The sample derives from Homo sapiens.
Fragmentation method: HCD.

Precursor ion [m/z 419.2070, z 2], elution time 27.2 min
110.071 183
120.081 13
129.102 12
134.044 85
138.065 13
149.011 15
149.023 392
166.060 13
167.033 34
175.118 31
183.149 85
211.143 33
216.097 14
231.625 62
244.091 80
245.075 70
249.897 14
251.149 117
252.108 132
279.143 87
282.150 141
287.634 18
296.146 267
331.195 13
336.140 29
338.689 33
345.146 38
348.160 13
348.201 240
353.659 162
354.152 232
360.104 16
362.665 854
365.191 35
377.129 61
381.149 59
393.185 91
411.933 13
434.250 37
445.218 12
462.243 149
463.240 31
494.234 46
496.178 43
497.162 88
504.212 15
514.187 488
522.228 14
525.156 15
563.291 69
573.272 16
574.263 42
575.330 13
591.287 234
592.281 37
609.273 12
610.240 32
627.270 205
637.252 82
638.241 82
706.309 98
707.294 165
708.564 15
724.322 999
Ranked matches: {"IPIHNED": "90%", "IPLHNED": "10%"}
The I/L forms fit the peaks equally well.
Molecular formula: C36H56N10O13; Backbone bonds with an ion: 6 of 6; Residues whose order the peaks leave open: none
Identified fragments (best match):
110.071: imm. H
134.044: y1
183.149: a2
211.143: b2
216.097: int NE-CO
244.091: int NE
245.075: y2-H2O
251.149: int IH
252.108: int HN
348.201: int PIH
353.659: y6-H2O 2+
354.152: y6-NH3 2+
360.104: y3-NH3
362.665: y6 2+
365.191: int IHN
377.129: y3
381.149: int HNE
462.243: int PIHN
494.234: int IHNE
496.178: y4-H2O
497.162: y4-NH3
514.187: y4
575.330: b5
591.287: int PIHNE
610.240: y5-NH3
627.270: y5
706.309: y6-H2O
707.294: y6-NH3
724.322: y6